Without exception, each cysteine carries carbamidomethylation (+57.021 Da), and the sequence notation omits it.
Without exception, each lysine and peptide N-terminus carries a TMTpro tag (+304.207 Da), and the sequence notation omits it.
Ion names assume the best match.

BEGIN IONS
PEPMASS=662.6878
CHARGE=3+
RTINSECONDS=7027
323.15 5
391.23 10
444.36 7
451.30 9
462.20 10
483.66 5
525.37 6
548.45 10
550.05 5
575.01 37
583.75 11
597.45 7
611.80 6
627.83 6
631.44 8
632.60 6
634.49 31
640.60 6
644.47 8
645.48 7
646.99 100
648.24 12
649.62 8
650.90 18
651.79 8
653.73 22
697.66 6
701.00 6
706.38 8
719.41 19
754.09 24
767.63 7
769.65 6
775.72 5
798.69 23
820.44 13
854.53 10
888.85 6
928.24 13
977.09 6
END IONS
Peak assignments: y3 +DTR 391.23 | y4 +A 462.20 | y7 +GSL 719.41 | y8 +T 820.44 | b8++ 583.75 | b9++ +T 634.49 | b11++ +GS 706.38 | b13++ +LA 798.69 | y9-H2O++ 451.30 | b8-H2O++ 575.01 | b12-H2O++ 754.09
Proposed peptide: AQGEYLTVTGSLADTR
Estimated confidence: fairly confident
Monoisotopic mass: 1985.0390 Da; Error: +1.3 ppm; Intensity explained: 37%

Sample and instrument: Source species: Homo sapiens. Proteolysis was carried out with trypsin. Precursors were fragmented using CID; instrument: Orbitrap Fusion. Low-resolution MS/MS; allow 0.5 m/z on fragment masses.